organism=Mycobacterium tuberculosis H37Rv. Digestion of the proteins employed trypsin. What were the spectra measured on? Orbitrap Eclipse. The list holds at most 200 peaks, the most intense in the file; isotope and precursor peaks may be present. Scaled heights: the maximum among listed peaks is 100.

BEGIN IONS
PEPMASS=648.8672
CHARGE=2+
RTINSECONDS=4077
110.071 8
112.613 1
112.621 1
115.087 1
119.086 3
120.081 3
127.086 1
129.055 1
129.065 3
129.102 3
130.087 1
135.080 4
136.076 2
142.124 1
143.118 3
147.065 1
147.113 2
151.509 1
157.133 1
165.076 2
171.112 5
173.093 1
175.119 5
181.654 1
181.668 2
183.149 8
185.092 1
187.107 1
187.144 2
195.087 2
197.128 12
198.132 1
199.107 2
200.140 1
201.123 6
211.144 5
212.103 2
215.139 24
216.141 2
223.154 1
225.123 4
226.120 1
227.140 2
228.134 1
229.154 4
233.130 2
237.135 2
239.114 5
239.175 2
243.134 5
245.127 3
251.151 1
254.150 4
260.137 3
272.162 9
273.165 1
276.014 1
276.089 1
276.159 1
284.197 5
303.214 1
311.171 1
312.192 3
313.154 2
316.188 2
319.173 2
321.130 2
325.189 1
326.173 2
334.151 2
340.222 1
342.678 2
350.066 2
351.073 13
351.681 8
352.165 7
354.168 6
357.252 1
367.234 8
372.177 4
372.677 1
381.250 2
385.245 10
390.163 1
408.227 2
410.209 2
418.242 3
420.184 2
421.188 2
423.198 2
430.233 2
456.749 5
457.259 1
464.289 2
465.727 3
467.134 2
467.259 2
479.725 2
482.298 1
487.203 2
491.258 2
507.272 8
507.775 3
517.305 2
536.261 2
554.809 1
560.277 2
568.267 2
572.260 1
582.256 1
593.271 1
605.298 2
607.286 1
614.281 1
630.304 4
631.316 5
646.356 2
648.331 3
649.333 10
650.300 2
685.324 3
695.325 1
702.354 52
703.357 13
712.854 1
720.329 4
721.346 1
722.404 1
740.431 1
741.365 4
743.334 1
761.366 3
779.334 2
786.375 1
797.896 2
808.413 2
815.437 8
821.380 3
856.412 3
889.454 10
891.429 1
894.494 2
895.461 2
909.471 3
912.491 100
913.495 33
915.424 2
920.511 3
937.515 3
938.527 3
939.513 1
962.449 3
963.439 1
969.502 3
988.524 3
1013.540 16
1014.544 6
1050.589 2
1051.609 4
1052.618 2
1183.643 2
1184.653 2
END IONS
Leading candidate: LGITPLPNTAGSR
Probability correct: 0.99
Lower-ranked matches: none
Modified residues: none
Formula: C56H97N17O18
Mass error: +0.1 ppm
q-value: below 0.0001
Protein match: Thiazole synthase (thiG, P9WG73)
Protein's organism: Mycobacterium tuberculosis
Residues the ladder does not order: T9-A10, G11-S12
Labelled peaks: 129.065 int. AG, 143.118 a2, 171.112 b2, 173.093 int. TA, 175.119 y1, 183.149 int. PL-CO, 187.144 int. IT-CO, 197.128 int. IT-H2O, 198.132 int. IT-H2O iso1, 199.107 int. TP, 211.144 int. PL, 212.103 int. PN, 215.139 int. IT, 216.141 int. IT iso1, 245.127 y2-NH3, 254.150 int. GIT-H2O, 272.162 int. GIT, 273.165 int. GIT iso1, 284.197 b3, 312.192 int. ITP, 319.173 y3, 325.189 int. LPN, 342.678 y7-H2O 2+, 351.681 y7 2+, 357.252 a4, 367.234 b4-H2O, 385.245 b4, 408.227 y8 2+, 456.749 y9 2+, 464.289 b5-H2O, 482.298 b5, 491.258 y5, 507.272 y10 2+, 507.775 y10 2+ iso1, 554.809 y11-H2O 2+, 605.298 y6, 685.324 y7-NH3, 702.354 y7, 703.357 y7 iso1, 815.437 y8, 895.461 y9-NH3, 912.491 y9, 913.495 y9 iso1, 1013.540 y10, 1014.544 y10 iso1, 1183.643 y12, 1184.653 y12 iso1
Another precursor seems to contribute: DVHIGPSDHVGWLDDRK [z=3] - 147.113 y1, 303.214 y2, 352.165 b3, 418.242 y3, 646.356 y5, 821.380 b8, 889.454 y7, 988.524 y8